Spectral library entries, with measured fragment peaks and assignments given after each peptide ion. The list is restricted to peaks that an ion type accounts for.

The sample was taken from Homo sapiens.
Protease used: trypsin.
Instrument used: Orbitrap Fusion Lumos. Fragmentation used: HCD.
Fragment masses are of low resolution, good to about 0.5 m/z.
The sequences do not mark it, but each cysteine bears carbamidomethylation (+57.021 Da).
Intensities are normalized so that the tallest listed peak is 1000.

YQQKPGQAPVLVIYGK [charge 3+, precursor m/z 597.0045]
<pre>
129.04; 418 = y(1)-H2O
136.03; 1000 = Imm-Y
147.09; 286 = y(1)
187.08; 173 = y(2)-NH3
292.15; 326 = b(2)
367.27; 339 = y(3)
420.22; 173 = b(3)
444.81; 516 = y(8)++
451.29; 218 = b(8)++
480.30; 226 = y(4) or y(9)++
500.19; 201 = y(14)+++ or b(9)++
579.24; 390 = y(5)
685.40; 195 = y(13)++ or b(6)-NH3
692.32; 305 = y(6)
693.41; 170 = y(6) M+1
791.36; 253 = y(7)
888.40; 516 = y(8)
889.46; 220 = y(8) M+1
901.40; 205 = b(8)
</pre>
Match probability: 99%

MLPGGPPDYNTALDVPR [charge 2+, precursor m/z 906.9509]
<pre>
175.12; 25 = y(1)
217.10; 57 = a(2)
245.12; 27 = b(2)
272.15; 60 = y(2)
371.26; 105 = y(3)
372.20; 20 = y(3) M+1
486.26; 26 = y(4)
599.36; 23 = y(5)
679.34; 194 = y(12)++
771.43; 31 = y(7)
785.14; 1000 = y(15)++
841.49; 39 = y(16)++
885.38; 45 = y(8)
886.36; 21 = y(8) M+1
1048.41; 58 = y(9)
1049.43; 26 = y(9) M+1
1260.47; 55 = y(11)
1261.43; 31 = y(11) M+1
1357.53; 22 = y(12)
1358.55; 17 = y(12) M+1
</pre>
Match probability: 99%

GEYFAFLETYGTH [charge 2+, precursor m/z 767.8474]
<pre>
110.06; 159 = Imm-H
120.03; 320 = Imm-F
136.08; 1000 = Imm-Y
156.02; 269 = y(1)
159.10; 192 = a(2)
187.04; 458 = b(2)
314.10; 329 = y(3)
350.12; 550 = b(3)
351.11; 149 = b(3) M+1
477.14; 347 = y(4)
540.28; 171 = a(5)
578.23; 390 = y(5)
579.27; 165 = y(5) M+1
707.26; 419 = y(6)
820.33; 423 = y(7)
821.34; 203 = y(7) M+1
967.34; 549 = y(8)
968.34; 371 = y(8) M+1
1038.39; 460 = y(9)
1039.31; 371 = y(9) M+1
1185.39; 192 = y(10)
1186.45; 172 = y(10) M+1
</pre>
Match probability: 99%

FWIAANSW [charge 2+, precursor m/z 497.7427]
<pre>
159.01; 531 = Imm-W
187.07; 183 = y(1)-H2O
205.03; 676 = y(1)
274.08; 111 = y(2)-H2O
292.12; 395 = y(2)
306.12; 602 = a(2)
334.14; 1000 = b(2)
406.29; 82 = y(3)
447.15; 248 = b(3)
459.11; 78 = y(4)-H2O
460.10; 90 = y(4)-NH3
518.17; 123 = b(4)
561.26; 73 = a(5)
589.18; 96 = b(5)
643.25; 75 = y(6)-H2O
</pre>
Match probability: 99%